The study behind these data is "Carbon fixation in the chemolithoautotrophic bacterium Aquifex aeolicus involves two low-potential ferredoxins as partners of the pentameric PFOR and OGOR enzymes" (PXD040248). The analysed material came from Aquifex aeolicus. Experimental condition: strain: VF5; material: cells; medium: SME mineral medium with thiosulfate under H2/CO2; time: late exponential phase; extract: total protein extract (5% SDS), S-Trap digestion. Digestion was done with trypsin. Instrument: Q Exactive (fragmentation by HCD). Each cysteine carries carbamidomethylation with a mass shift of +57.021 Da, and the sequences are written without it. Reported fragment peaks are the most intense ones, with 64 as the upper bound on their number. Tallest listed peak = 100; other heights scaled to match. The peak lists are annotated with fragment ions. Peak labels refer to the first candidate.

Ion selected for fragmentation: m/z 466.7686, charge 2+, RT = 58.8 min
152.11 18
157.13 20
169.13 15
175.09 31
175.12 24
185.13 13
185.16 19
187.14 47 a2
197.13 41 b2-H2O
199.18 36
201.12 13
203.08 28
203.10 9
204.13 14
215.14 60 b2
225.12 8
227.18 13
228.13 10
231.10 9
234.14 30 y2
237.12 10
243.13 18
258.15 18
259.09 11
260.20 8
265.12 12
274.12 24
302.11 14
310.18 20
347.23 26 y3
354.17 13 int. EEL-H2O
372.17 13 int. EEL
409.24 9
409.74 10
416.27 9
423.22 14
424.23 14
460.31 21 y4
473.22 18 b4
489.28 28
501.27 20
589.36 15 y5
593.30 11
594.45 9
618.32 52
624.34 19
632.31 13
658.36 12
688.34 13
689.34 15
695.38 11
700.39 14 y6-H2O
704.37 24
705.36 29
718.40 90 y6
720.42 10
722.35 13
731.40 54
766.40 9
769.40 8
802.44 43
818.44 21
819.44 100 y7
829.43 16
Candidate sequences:
#1 LTEELLSK - 99%
Modifications: none | Elemental formula: C41H73N9O15 | Error: +0.0 ppm | Backbone bonds with an ion: 6 of 7 | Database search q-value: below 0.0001 | From protein: D-lactate dehydrogenase (ldhA, O66939) | Position in protein: 54-61 | Taxon: Aquifex aeolicus | Precursor neutral mass: 931.523 Da